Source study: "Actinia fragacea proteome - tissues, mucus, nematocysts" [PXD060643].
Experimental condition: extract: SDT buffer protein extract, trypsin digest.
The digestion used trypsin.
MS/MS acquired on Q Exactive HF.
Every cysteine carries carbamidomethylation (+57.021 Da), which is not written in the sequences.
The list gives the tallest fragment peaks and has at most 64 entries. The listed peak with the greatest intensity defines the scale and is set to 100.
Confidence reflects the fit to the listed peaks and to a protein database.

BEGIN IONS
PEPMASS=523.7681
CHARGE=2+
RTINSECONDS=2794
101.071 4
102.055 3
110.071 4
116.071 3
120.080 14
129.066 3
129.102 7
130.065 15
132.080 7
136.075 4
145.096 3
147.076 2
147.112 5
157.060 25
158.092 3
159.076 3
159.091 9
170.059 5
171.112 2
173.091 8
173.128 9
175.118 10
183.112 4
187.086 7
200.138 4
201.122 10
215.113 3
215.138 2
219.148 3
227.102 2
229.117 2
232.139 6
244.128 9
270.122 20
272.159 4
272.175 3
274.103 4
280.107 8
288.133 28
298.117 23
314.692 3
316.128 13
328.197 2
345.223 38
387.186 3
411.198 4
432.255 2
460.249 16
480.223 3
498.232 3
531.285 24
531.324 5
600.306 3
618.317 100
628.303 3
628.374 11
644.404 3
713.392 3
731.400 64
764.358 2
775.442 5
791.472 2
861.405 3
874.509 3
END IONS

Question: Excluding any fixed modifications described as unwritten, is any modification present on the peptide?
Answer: No modifications to list.

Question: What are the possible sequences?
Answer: EWLSADLGR
Match confidence: 99%

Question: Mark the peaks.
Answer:
y1 175.118
y2 232.139
y3 345.223
y4 460.249
y5 531.285
y6 618.317
y7 731.400
b2 316.128
y1-NH3 158.092
y2-NH3 215.113
y3-NH3 328.197
y6-H2O 600.306
y7-H2O 713.392
b2-H2O 298.117
b3-H2O 411.198
b4-H2O 498.232
a1 102.055
a2 288.133
int SA 159.076
int LG 171.112
int LS-CO 173.128
int LS-H2O 183.112
int LS 201.122
int DL 229.117
int LSA 272.159
int SAD 274.103
int LSAD 387.186
W immonium 159.091